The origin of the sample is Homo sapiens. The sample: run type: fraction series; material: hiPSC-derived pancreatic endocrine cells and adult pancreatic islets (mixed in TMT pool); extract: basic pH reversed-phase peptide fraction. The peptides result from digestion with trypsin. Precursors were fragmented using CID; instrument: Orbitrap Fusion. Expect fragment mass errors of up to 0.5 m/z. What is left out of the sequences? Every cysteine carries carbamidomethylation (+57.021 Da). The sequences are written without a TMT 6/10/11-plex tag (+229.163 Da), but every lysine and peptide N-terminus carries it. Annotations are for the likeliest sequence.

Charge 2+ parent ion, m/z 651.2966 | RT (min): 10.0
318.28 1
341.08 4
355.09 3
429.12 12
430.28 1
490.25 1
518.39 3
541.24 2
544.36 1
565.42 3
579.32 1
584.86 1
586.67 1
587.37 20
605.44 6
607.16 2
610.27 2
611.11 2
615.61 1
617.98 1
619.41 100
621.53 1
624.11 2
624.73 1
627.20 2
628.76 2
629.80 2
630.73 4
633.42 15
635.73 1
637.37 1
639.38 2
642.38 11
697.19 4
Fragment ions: 587.37 [b3-H2O] | 642.38 [p-H2O²⁺] | 605.44 [b3] | 697.19 [y6]
Assignment: M[Oxidation]IDM[Oxidation]GSACR
Match probability: 90%
Formula: C47[13C]4H89N14[15N]O18S3; Monoisotopic mass: 1300.5777 Da; Mass error: +0.8 ppm; Backbone bonds with an ion: 1 of 8; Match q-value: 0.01; Organism: Homo sapiens; Stretches of unproven order: M1-D3, M4-R9